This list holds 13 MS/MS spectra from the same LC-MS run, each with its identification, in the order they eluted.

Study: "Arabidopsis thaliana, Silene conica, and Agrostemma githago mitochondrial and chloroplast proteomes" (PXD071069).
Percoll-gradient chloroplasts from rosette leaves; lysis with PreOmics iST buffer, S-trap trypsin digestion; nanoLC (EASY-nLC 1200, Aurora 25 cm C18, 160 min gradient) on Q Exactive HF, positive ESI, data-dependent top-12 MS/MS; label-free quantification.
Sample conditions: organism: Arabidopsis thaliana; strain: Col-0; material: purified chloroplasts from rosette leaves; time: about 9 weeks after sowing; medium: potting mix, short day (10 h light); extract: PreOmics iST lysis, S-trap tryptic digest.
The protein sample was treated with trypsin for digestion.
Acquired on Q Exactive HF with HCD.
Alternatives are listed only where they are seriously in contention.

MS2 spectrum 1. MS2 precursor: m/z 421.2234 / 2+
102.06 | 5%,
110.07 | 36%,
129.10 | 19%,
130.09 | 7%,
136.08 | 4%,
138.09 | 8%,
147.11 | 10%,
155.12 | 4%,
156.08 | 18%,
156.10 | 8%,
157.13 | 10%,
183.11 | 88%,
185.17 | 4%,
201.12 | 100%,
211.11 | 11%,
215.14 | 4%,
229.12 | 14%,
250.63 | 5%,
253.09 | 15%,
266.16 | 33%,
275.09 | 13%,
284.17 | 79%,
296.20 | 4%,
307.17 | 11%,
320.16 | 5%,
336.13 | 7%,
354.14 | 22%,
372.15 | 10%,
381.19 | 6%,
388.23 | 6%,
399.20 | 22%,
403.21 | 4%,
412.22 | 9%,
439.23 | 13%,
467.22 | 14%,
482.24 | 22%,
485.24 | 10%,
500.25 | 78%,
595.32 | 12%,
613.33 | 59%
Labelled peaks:
147.11: y(1) +K
284.17: y(2) +H
399.20: y(3) +D
500.25: y(4) +T
250.63: y(4)²⁺
613.33: y(5) +I
307.17: y(5)²⁺
229.12: b(2) +EV
129.10: y(1)-H2O
130.09: y(1)-NH3
266.16: y(2)-H2O
381.19: y(3)-H2O
482.24: y(4)-H2O
595.32: y(5)-H2O
211.11: b(2)-H2O
102.06: a(1)
201.12: a(2)
412.22: prec-H2O²⁺
215.14: int. IT
253.09: int. DH
336.13: int. TDH-H2O
354.14: int. TDH
467.22: int. ITDH
110.07: imm H
Interpretation: EVITDHK
Match confidence: confident

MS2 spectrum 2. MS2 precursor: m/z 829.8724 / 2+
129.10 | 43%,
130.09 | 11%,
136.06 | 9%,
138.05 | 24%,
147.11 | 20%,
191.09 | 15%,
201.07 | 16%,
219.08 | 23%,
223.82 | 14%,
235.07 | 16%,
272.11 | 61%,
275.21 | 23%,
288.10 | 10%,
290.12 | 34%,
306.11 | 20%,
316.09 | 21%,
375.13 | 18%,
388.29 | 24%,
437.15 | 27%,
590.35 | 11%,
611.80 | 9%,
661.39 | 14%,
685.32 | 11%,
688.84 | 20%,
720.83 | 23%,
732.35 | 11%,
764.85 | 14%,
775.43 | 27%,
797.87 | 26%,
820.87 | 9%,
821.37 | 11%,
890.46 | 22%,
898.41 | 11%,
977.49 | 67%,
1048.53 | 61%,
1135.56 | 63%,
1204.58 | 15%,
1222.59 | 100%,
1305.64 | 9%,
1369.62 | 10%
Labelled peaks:
147.11: y(1) +K
275.21: y(2) +K
388.29: y(3) +L
590.35: y(5) +SD
661.39: y(6) +A
775.43: y(7) +N
890.46: y(8) +D
977.49: y(9) +S
1048.53: y(10) +A
1135.56: y(11) +S
1222.59: y(12) +S
611.80: y(12)²⁺
1369.62: y(13) +M[Oxidation]
685.32: y(13)²⁺
720.83: y(14)²⁺ +A
219.08: b(2) +MS
290.12: b(3) +A
437.15: b(4) +M[Oxidation]
129.10: y(1)-H2O
130.09: y(1)-NH3
1204.58: y(12)-H2O
1305.64: y(13)-CH4SO
688.84: y(14)-CH4SO²⁺
201.07: b(2)-H2O
272.11: b(3)-H2O
191.09: a(2)
797.87: prec-CH4SO²⁺
820.87: prec-H2O²⁺
821.37: prec-NH3²⁺
235.07: int. M[Oxidation]S
288.10: int. SAM[Oxidation]-H2O
306.11: int. SAM[Oxidation]
Interpretation: MSAM[Oxidation]SSASDNASDLKK
Match confidence: confident

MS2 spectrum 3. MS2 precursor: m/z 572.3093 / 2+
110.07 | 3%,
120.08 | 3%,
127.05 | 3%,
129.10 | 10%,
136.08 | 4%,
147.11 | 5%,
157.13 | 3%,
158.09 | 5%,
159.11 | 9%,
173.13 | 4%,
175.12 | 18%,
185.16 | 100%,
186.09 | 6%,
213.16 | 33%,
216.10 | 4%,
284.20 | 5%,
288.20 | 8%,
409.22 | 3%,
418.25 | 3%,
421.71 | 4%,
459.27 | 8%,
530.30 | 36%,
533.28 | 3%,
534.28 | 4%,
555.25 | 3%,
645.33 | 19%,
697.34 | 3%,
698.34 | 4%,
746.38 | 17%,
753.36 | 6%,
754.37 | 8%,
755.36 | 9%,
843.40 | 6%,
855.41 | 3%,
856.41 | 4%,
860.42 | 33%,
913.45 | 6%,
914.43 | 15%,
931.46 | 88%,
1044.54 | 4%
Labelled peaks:
175.12: y(1) +R
288.20: y(2) +I
459.27: y(4) +GN
530.30: y(5) +A
645.33: y(6) +D
746.38: y(7) +T
860.42: y(8) +N
931.46: y(9) +A
1044.54: y(10) +I
213.16: b(2) +VI
284.20: b(3) +A
856.41: b(9)
158.09: y(1)-NH3
843.40: y(8)-NH3
421.71: y(8)-H2O²⁺
913.45: y(9)-H2O
914.43: y(9)-NH3
185.16: a(2)
186.09: int. AN
216.10: int. NT
Interpretation: VIANTDAGNIR
Match confidence: confident

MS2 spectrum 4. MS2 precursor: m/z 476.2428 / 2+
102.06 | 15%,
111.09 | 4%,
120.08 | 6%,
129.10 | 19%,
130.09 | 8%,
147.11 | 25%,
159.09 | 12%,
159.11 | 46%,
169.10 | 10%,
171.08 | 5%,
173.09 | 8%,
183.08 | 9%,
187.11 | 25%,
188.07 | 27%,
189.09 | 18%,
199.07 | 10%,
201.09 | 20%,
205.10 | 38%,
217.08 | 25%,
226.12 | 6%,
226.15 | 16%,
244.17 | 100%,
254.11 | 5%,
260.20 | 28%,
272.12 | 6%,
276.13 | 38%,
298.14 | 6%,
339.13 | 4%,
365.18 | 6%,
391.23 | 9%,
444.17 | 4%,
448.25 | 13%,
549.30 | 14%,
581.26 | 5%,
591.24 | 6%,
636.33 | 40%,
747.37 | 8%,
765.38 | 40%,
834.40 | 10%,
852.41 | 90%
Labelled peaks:
147.11: y(1) +K
244.17: y(2) +P
391.23: y(3) +F
448.25: y(4) +G
549.30: y(5) +T
636.33: y(6) +S
765.38: y(7) +E
852.41: y(8) +S
187.11: b(2) +VS
129.10: y(1)-H2O
130.09: y(1)-NH3
226.15: y(2)-H2O
747.37: y(7)-H2O
834.40: y(8)-H2O
169.10: b(2)-H2O
298.14: b(3)-H2O
159.11: a(2)
171.08: int. ST-H2O
189.09: int. ST
199.07: int. SE-H2O
205.10: int. GF
217.08: int. SE
102.06: imm E
120.08: imm F
Interpretation: VSESTGFPK
Match confidence: confident

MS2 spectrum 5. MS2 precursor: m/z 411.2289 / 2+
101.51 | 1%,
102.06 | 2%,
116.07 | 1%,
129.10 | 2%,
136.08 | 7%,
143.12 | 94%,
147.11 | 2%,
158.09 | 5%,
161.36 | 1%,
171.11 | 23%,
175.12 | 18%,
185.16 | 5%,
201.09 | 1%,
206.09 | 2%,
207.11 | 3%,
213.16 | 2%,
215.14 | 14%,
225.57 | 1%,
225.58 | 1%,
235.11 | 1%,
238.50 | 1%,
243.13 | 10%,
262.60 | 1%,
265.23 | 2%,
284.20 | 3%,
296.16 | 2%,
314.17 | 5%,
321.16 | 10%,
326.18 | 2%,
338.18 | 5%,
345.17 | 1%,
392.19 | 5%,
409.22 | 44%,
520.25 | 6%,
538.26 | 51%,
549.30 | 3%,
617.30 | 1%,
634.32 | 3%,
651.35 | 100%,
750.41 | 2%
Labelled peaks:
175.12: y(1) +R
338.18: y(2) +Y
409.22: y(3) +A
538.26: y(4) +E
651.35: y(5) +L
326.18: y(5)²⁺
750.41: y(6) +V
171.11: b(2) +AV
284.20: b(3) +L
158.09: y(1)-NH3
321.16: y(2)-NH3
392.19: y(3)-NH3
520.25: y(4)-H2O
634.32: y(5)-NH3
143.12: a(2)
185.16: int. VL-CO
201.09: int. EA
207.11: int. AY-CO
213.16: int. VL
215.14: int. LE-CO
235.11: int. AY
243.13: int. LE
296.16: int. LEA-H2O
314.17: int. LEA
102.06: imm E
136.08: imm Y
Interpretation: AVLEAYR
Match confidence: confident

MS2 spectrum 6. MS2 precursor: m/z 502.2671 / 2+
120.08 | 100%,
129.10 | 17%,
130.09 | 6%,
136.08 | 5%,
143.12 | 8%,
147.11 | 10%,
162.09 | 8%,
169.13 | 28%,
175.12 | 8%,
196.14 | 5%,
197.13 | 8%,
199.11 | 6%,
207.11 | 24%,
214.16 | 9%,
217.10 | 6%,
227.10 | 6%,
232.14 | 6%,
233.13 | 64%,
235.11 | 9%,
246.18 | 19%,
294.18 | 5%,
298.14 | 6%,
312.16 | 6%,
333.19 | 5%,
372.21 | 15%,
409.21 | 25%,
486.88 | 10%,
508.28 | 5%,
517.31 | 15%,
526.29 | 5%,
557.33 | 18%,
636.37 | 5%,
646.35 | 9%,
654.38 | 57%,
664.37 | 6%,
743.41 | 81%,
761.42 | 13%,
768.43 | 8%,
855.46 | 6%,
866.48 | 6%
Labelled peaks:
175.12: y(1) +R
333.19: y(3) +SA
517.31: y(5) +AI
646.35: y(6) +E
743.41: y(7) +P
372.21: y(7)²⁺
197.13: b(2)-CH4SO
294.18: b(3)-CH4SO
233.13: a(2)
298.14: int. PEA
Interpretation: M[Oxidation]LPEAISAR
Match confidence: fairly confident
Likely interfering peptide: FSNPPVDVK, charge 2, m/z 501.77; its peaks: y(1) 147.11, b(2) 235.11, y(2) 246.18, y(5) 557.33, y(6) 654.38, y(7) 768.43, y(8) 855.46

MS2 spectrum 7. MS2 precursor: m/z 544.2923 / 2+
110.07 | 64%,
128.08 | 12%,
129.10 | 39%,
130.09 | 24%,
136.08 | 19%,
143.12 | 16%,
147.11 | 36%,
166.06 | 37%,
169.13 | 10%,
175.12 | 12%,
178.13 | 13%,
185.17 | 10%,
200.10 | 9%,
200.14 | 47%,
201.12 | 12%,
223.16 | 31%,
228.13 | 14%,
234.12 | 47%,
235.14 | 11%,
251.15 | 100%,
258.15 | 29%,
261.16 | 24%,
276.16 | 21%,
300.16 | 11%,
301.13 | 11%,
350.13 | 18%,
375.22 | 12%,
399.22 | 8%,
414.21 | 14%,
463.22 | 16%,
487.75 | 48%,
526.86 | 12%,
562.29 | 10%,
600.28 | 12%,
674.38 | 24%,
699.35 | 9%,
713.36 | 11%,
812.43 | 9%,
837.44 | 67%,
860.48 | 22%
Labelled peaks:
147.11: y(1) +K
276.16: y(2) +E
375.22: y(3) +V
674.38: y(6) +GEL
837.44: y(7) +Y
487.75: y(8)²⁺ +H
251.15: b(2) +LH
414.21: b(3) +Y
600.28: b(5) +GE
713.36: b(6) +L
812.43: b(7) +V
129.10: y(1)-H2O
130.09: y(1)-NH3
258.15: y(2)-H2O
223.16: a(2)
300.16: int. GEL
301.13: int. HY
350.13: int. YGE
399.22: int. GELV
463.22: int. YGEL
110.07: imm H
136.08: imm Y
Interpretation: LHYGELVEK
Match confidence: confident

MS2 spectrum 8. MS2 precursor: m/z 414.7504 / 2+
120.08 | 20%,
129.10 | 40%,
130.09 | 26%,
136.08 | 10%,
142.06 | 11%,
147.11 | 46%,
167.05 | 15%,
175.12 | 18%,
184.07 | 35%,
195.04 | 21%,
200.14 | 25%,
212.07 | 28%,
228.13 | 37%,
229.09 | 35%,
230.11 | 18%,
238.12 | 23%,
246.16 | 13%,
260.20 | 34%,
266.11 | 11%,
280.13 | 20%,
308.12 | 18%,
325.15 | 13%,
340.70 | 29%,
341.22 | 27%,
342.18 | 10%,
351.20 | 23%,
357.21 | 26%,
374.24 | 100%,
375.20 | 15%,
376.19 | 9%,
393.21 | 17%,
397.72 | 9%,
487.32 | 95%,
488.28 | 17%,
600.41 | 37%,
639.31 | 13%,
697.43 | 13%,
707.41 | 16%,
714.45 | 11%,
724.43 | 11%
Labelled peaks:
147.11: y(1) +K
260.20: y(2) +L
374.24: y(3) +N
487.32: y(4) +I
600.41: y(5) +L
714.45: y(6) +N
229.09: b(2) +NN
342.18: b(3) +L
129.10: y(1)-H2O
130.09: y(1)-NH3
357.21: y(3)-NH3
697.43: y(6)-NH3
212.07: b(2)-NH3
325.15: b(3)-NH3
200.14: int. NL-CO
228.13: int. NL
341.22: int. NLI
Interpretation: NNLINLK
Match confidence: confident

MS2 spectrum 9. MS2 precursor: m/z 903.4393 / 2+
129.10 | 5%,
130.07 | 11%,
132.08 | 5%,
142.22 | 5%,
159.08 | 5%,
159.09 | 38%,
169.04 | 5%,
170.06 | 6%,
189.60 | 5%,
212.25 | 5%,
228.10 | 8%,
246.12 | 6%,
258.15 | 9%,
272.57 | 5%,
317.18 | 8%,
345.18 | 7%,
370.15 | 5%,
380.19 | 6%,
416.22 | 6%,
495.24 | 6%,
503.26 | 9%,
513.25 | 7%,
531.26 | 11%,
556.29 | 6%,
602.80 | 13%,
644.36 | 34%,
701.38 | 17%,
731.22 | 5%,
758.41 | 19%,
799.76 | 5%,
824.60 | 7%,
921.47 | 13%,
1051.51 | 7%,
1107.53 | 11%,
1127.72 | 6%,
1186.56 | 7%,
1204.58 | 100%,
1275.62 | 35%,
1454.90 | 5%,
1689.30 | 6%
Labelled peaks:
644.36: y(6)
701.38: y(7) +G
758.41: y(8) +G
921.47: y(9) +Y
1107.53: y(11) +GE
1204.58: y(12) +P
602.80: y(12)²⁺
1275.62: y(13) +A
531.26: b(5)
129.10: y(1)-H2O
1186.56: y(12)-H2O
513.25: b(5)-H2O
246.12: a(2)
503.26: a(5)
159.08: int. TG
258.15: int. TGV
345.18: int. STGV
159.09: imm W
Interpretation: WSTGVAPGEYGGPPTTTK
Match confidence: fairly confident

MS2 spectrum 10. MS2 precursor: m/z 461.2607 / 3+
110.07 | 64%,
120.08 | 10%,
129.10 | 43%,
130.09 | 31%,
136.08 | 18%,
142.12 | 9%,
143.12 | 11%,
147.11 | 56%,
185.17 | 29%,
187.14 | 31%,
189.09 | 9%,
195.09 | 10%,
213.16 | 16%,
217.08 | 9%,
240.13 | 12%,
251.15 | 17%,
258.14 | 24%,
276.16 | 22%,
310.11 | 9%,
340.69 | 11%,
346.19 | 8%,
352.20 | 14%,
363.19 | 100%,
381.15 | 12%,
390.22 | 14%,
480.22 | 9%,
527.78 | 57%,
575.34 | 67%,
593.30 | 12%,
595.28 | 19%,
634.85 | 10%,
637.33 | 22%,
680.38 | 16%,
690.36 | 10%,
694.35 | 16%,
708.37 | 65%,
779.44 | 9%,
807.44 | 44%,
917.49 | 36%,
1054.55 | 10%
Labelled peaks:
147.11: y(1) +K
276.16: y(2) +E
363.19: y(3) +S
575.34: y(5) +LV
917.49: y(9)
1054.55: y(10) +H
527.78: y(10)²⁺
634.85: y(12)²⁺ +TL
637.33: b(6)
708.37: b(7) +A
807.44: b(8) +V
129.10: y(1)-H2O
130.09: y(1)-NH3
258.14: y(2)-H2O
690.36: b(7)-H2O
187.14: a(2)
680.38: a(7)
779.44: a(8)
185.17: int. VL-CO
189.09: int. SE-CO
195.09: int. HG
213.16: int. VL
217.08: int. SE
251.15: int. LH
310.11: int. HGD
352.20: int. TLH
381.15: int. HGDA
110.07: imm H
Interpretation: ITLHGDAVLVSEK
Match confidence: confident

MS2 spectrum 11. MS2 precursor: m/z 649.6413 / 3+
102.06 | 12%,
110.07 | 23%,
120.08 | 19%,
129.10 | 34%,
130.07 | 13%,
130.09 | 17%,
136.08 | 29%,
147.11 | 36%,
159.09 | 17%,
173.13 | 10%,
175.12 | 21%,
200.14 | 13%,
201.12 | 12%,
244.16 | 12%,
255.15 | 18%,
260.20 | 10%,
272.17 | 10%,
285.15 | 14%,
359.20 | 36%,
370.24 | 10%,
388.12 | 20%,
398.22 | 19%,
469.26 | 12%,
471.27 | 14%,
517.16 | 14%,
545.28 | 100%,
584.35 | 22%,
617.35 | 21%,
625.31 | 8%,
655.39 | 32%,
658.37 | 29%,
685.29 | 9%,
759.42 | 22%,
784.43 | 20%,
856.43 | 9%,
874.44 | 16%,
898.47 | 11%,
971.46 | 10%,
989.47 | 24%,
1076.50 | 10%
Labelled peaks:
175.12: y(1) +R
272.17: y(2) +P
359.20: y(3) +S
545.28: y(4) +W
658.37: y(5) +L
759.42: y(6) +T
874.44: y(7) +D
989.47: y(8) +D
1076.50: y(9) +S
398.22: b(3) +LFH
469.26: b(4) +A
255.15: y(2)-NH3
856.43: y(7)-H2O
971.46: y(8)-H2O
625.31: b(6)-H2O
110.07: imm H
120.08: imm F
159.09: imm W
Interpretation: LFHASSNNSDDTLWSPR
Match confidence: fairly confident

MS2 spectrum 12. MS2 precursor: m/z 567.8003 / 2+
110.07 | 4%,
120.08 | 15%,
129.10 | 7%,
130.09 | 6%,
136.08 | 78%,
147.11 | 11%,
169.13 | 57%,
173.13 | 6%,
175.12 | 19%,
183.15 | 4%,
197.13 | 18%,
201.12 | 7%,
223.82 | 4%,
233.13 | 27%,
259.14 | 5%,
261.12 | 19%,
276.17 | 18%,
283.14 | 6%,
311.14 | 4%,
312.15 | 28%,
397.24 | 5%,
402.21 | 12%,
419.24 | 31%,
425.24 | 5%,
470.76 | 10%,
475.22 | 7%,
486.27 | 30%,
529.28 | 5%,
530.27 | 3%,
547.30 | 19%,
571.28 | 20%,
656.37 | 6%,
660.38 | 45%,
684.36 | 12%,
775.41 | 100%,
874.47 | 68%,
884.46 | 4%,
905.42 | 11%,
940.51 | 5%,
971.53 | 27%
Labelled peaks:
175.12: y(1) +R
419.24: y(3) +PF
547.30: y(4) +Q
660.38: y(5) +I
775.41: y(6) +D
874.47: y(7) +V
971.53: y(8) +P
486.27: y(8)²⁺
261.12: b(2) +YP
475.22: b(4) +VD
402.21: y(3)-NH3
529.28: y(4)-H2O
530.27: y(4)-NH3
233.13: a(2)
169.13: int. PV-CO
197.13: int. PV
312.15: int. PVD
425.24: int. PVDI
120.08: imm F
136.08: imm Y
Interpretation: YPVDIQPFR
Match confidence: confident

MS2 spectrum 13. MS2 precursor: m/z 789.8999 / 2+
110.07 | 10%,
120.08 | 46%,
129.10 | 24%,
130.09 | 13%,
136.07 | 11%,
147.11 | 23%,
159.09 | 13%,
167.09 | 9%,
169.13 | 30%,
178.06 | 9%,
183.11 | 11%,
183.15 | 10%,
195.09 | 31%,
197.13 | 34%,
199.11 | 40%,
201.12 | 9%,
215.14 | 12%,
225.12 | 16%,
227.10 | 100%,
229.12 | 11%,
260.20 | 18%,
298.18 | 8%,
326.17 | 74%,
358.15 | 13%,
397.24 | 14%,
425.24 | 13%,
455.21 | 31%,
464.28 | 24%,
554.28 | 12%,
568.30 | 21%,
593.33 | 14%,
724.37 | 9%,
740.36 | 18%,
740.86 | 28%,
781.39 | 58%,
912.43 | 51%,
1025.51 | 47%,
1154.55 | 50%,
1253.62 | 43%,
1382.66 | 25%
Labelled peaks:
147.11: y(1) +K
260.20: y(2) +I
464.28: y(4) +GF
593.33: y(5) +E
724.37: y(6) +M
781.39: y(7) +G
912.43: y(8) +M
1025.51: y(9) +L
1154.55: y(10) +E
1253.62: y(11) +V
1382.66: y(12) +E
740.36: y(13)²⁺ +P
197.13: b(2) +VP
326.17: b(3) +E
425.24: b(4) +V
554.28: b(5) +E
129.10: y(1)-H2O
130.09: y(1)-NH3
169.13: a(2)
298.18: a(3)
397.24: a(4)
199.11: int. PE-CO
201.12: int. EV-CO
227.10: int. PE
229.12: int. EV
455.21: int. PEVE
568.30: int. PEVEL
120.08: imm F
740.86: y(13)²⁺ isotope
Interpretation: VPEVELMGMEGFIK
Match confidence: confident